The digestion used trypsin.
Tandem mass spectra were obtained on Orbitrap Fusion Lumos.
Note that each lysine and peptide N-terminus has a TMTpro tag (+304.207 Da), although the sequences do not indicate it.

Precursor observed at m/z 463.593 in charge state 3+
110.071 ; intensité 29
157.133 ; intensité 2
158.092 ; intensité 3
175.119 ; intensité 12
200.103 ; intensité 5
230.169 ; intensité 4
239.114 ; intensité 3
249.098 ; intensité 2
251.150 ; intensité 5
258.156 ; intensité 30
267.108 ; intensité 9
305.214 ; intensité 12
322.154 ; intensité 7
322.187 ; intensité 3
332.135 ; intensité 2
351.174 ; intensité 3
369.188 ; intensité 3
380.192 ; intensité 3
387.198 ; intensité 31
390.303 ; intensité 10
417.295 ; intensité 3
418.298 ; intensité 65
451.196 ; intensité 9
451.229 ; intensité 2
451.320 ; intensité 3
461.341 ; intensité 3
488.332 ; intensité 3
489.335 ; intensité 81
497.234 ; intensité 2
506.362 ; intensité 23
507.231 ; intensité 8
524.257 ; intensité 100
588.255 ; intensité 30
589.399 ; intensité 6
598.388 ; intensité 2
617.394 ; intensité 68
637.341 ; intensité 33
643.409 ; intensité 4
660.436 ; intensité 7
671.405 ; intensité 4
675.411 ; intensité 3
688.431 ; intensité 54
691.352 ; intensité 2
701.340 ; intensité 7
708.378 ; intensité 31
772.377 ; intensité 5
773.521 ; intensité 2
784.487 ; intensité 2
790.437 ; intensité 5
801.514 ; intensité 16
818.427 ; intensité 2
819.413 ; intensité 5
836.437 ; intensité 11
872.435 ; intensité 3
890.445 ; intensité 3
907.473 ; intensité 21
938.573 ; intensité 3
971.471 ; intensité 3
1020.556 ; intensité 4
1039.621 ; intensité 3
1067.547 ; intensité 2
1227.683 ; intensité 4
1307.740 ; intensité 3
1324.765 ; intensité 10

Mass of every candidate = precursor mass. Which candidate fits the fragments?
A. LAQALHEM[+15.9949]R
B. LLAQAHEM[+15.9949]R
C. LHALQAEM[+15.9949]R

A. The b and y ion matches total 14 for A, 8 for B and 6 for C.

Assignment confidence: 99%
Fragment ions: 110.071 -> imm. H, 158.092 -> y1-NH3, 175.119 -> y1, 200.103 -> AQ internal, 239.114 -> HE-CO internal, 249.098 -> HE-H2O internal, 251.150 -> LH internal, 258.156 -> y2-CH4SO, 267.108 -> HE internal, 305.214 -> tag ion, 322.154 -> y2, 322.187 -> ALH internal, 351.174 -> y5²⁺, 380.192 -> LHE internal, 387.198 -> y3-CH4SO, 390.303 -> a1, 418.298 -> b1, 451.196 -> y3, 451.229 -> ALHE internal, 461.341 -> a2, 489.335 -> b2, 524.257 -> y4-CH4SO, 588.255 -> y4, 589.399 -> a3, 617.394 -> b3, 637.341 -> y5-CH4SO, 660.436 -> a4, 671.405 -> b4-NH3, 688.431 -> b4, 701.340 -> y5, 708.378 -> y6-CH4SO, 772.377 -> y6, 773.521 -> a5, 784.487 -> b5-NH3, 801.514 -> b5, 836.437 -> y7-CH4SO, 907.473 -> y8-CH4SO, 938.573 -> b6, 971.471 -> y8